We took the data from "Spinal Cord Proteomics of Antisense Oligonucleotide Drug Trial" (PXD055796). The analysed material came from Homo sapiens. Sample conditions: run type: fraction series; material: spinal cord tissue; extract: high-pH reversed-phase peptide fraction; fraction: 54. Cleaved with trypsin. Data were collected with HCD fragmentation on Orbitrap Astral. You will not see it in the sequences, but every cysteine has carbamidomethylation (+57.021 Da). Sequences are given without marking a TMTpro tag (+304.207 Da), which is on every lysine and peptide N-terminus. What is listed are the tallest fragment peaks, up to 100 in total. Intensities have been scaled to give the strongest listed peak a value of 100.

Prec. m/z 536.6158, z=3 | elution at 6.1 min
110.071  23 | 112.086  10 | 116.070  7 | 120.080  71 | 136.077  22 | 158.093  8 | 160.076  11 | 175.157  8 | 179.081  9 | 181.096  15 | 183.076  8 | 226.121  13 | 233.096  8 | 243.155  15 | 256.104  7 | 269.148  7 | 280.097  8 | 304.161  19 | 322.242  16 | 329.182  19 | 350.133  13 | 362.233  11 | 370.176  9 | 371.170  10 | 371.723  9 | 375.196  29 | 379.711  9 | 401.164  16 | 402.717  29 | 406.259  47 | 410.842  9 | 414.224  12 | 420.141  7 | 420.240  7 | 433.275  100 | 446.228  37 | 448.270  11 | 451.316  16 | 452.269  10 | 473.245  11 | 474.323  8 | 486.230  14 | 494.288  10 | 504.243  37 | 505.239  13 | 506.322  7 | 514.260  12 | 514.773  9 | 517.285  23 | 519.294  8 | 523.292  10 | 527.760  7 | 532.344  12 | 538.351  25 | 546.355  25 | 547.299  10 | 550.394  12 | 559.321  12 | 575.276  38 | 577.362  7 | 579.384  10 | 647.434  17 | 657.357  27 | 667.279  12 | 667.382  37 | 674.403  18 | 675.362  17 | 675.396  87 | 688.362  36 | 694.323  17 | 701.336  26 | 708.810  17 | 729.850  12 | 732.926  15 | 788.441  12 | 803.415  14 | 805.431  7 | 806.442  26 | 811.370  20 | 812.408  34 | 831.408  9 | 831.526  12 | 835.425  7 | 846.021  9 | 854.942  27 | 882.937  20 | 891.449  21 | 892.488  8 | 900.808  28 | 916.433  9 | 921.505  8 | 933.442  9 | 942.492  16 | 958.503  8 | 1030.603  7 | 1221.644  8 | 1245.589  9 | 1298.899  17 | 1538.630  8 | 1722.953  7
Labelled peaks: 304.16 -> y2 +ER, 375.20 -> y3 +A, 504.24 -> y4 +E, 575.28 -> y5 +A, 688.36 -> y6 +L, 933.44 -> y8 +MN, 433.28 -> b1 +Q, 546.36 -> b2 +L, 675.40 -> b3 +E, 806.44 -> b4 +M, 158.09 -> y1-NH3, 486.23 -> y4-H2O, 916.43 -> y8-NH3, 788.44 -> b4-H2O, 401.16 -> internal AEAE, 112.09 -> imm. R-NH3
Likeliest peptide: QLEMNLAEAER
Match confidence: 99%
Other contenders: none
Calculated mass: 1606.8309 Da
Error: -3.3 ppm
Matched intensity: 28%
Bonds covered: 9 of 10
Protein's organism: Homo sapiens
Neutral mass: 1606.826 Da
Stretches of unproven order: E10-R11